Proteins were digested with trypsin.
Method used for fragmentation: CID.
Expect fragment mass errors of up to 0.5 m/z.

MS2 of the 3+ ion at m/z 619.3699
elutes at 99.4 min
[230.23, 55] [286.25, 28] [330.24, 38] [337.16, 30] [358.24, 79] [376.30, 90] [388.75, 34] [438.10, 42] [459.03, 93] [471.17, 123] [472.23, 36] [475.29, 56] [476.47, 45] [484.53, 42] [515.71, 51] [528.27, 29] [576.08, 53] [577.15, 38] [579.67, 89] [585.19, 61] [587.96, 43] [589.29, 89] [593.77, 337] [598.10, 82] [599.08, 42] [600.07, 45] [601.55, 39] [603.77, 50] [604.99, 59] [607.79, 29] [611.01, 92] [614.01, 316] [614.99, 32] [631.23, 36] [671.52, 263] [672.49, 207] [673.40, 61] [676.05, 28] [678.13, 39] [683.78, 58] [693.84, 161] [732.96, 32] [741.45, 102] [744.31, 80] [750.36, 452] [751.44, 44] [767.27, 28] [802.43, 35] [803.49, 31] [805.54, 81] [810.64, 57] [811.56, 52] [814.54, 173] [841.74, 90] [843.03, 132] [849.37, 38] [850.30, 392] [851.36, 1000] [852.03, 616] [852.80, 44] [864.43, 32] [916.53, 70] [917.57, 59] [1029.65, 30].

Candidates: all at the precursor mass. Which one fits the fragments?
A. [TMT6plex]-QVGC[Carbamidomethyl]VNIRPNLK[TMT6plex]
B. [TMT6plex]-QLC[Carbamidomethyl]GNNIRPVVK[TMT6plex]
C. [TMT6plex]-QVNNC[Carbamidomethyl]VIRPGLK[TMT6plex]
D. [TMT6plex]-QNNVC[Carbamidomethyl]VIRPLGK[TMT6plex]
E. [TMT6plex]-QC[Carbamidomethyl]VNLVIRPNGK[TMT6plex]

B
The matched b and y ions number 5 for A, 14 for B, 4 for C, 5 for D and 3 for E.

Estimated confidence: almost certain
Identified fragments: 750.36 y(11)²⁺, 593.77 b(8)²⁺, 671.52 y(4), 693.84 y(10)²⁺, 471.17 y(6)²⁺, 459.03 b(6)²⁺, 376.30 y(1), 916.53 b(6), 475.29 y(2), 330.24 a(1), 802.43 b(5), 1029.65 b(7)